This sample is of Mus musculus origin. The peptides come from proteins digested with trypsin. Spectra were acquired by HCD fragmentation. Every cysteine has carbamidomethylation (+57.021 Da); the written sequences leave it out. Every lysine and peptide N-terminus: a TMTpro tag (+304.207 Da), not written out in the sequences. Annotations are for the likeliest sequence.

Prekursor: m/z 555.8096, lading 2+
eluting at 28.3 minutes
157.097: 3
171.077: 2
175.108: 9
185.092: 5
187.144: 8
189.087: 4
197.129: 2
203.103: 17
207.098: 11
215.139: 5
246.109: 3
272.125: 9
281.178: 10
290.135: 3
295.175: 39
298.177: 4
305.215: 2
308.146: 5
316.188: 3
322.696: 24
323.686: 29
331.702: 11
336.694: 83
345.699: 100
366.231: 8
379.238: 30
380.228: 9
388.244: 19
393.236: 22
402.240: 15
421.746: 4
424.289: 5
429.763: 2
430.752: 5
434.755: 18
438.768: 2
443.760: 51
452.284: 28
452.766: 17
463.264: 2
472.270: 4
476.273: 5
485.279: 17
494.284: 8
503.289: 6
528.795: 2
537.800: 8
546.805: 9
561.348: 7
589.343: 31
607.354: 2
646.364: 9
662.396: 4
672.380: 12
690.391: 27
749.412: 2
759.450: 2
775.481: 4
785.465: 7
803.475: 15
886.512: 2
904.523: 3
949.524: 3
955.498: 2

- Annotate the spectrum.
  189.087 -> y(2)-H2O; 207.098 -> y(2); 290.135 -> y(3)-H2O; 298.177 -> int TIT-H2O; 305.215 -> intact tag; 308.146 -> y(3); 316.188 -> int TIT; 393.236 -> b(4)-H2O 2+; 402.240 -> b(4) 2+; 424.289 -> a(1); 443.760 -> b(5)-H2O 2+; 452.284 -> b(1); 452.766 -> b(5) 2+; 494.284 -> b(6)-H2O 2+; 503.289 -> b(6) 2+; 546.805 -> prec-H2O 2+; 561.348 -> a(2); 589.343 -> b(2); 662.396 -> a(3); 672.380 -> b(3)-H2O; 690.391 -> b(3); 775.481 -> a(4); 785.465 -> b(4)-H2O; 803.475 -> b(4); 886.512 -> b(5)-H2O; 904.523 -> b(5)

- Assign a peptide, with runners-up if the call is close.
  FHTITTS (confidence 99%)

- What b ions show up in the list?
  b1, b2, b3, b4, b5 and b6.

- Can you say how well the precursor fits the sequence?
  Calc. m/z 555.8094, error +0.4 ppm.

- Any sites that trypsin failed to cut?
  There are none.